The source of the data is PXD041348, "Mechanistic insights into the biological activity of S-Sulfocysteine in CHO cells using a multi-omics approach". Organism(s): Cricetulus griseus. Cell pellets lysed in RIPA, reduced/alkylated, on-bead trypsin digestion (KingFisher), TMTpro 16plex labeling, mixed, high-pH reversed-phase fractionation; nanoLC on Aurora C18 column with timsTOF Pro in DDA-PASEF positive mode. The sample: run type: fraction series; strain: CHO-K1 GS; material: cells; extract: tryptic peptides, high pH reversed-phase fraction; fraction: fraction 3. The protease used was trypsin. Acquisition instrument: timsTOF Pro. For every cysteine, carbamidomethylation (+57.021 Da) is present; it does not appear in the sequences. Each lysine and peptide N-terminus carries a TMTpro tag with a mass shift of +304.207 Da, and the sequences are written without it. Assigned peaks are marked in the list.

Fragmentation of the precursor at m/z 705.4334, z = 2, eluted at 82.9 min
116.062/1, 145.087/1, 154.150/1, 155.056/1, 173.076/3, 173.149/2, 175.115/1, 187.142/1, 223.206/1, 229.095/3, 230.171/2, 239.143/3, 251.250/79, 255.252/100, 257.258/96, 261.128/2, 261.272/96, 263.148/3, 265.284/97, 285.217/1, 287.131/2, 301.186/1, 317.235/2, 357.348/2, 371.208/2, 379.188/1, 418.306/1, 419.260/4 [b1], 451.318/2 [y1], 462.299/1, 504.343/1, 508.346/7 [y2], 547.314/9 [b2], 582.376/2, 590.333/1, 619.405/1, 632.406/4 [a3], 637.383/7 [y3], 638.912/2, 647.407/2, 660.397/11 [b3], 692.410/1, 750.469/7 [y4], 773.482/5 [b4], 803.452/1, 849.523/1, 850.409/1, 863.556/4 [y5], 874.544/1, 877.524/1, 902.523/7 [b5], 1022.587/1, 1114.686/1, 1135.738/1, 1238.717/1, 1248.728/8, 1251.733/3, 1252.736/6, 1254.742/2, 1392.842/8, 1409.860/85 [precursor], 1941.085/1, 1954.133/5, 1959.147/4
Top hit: NQLLEGK (fairly confident)
Elemental formula: C50[13C]14H110N12[15N]4O18; Share of listed intensity explained: 21%; Backbone bonds with an ion: 6 of 6; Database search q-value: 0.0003; Stretches of unproven order: none